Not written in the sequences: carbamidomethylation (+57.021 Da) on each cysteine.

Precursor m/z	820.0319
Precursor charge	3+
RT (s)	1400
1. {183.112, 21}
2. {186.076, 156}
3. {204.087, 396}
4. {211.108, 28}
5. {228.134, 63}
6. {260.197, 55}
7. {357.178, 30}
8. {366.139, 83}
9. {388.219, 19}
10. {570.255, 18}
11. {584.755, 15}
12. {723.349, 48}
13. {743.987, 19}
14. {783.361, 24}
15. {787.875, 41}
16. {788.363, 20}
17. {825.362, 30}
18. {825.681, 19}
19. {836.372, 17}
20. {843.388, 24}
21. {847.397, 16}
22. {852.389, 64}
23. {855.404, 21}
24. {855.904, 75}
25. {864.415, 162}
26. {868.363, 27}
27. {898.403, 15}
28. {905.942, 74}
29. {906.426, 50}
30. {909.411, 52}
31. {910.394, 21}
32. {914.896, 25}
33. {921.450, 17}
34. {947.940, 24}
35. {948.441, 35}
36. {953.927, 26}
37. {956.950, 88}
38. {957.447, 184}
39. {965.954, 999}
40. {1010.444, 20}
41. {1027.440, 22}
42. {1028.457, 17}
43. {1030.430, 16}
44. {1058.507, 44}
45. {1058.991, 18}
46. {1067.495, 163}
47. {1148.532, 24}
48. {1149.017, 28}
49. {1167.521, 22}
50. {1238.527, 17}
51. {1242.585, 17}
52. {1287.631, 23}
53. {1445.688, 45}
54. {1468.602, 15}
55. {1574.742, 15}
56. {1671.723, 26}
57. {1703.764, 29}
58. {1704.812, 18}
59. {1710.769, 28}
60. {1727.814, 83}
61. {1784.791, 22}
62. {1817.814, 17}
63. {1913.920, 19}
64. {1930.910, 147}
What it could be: {"LNEEGTTQHN[Glycan:HexNAc2Hex2]NTEIK": 0.90}
Monoisotopic mass: 2457.0766 Da | Mass error: -1.1 ppm | Protein match: Secretory-abundant heat soluble protein 1 (SAHS1, J7MFT5) | Protein positions: 100-114 | Organism: Ramazzottius varieornatus | Measured neutral mass: 2457.074 Da | Stretches of unproven order: L1-N2, G5-H9, T12-E13, I14-K15
Explained peaks:
260.197  y2
1242.585  y11
228.134  b2
357.178  b3
1010.444  b9
1238.527  b11
1468.602  b13
1067.495  y9-17
211.108  b2-17
186.076  HexNAc-H2O oxonium
204.087  HexNAc oxonium
366.139  HexHexNAc oxonium
864.415  Y0^2
965.954  Y1^2
1148.532  Y3^2
1727.814  Y0
1930.910  Y1

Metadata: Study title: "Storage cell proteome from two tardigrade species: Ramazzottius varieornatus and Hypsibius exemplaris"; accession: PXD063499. Species listed for the study: Ramazzottius varieornatus and Hypsibius exemplaris. Conditions of this sample: material: storage cells; treatment: starved 48 h. Digestion enzyme: trypsin. MS/MS on Orbitrap Exploris 480, fragmentation by HCD.